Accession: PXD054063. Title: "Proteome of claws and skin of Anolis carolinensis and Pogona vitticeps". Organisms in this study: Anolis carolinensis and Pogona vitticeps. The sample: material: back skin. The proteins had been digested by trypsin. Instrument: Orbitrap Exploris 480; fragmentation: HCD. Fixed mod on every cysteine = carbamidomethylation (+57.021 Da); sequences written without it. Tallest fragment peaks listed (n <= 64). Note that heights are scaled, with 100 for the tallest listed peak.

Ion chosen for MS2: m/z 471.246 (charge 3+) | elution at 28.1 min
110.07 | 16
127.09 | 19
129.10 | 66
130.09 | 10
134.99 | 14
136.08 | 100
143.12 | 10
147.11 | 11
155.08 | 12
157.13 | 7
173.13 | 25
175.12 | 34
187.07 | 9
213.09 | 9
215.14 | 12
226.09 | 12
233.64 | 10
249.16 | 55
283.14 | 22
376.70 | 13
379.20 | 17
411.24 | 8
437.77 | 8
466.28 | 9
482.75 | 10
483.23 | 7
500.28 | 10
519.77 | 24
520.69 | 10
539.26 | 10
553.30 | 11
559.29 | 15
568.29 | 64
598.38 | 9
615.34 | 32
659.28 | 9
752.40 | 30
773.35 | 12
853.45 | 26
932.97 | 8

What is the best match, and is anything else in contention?
1. IYPGQTHGFVHR: very high, 99%

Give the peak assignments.
| m/z | ion |
|---|---|
| 110.07 | H immonium |
| 127.09 | internal PG-CO |
| 136.08 | Y immonium |
| 155.08 | internal PG |
| 175.12 | y1 |
| 249.16 | a2 |
| 283.14 | internal PGQ |
| 376.70 | y6^2 |
| 379.20 | y10^3 |
| 411.24 | y3 |
| 482.75 | y8-NH3^2 |
| 519.77 | y9^2 |
| 559.29 | b5 |
| 568.29 | y10^2 |
| 615.34 | y5 |
| 752.40 | y6 |
| 853.45 | y7 |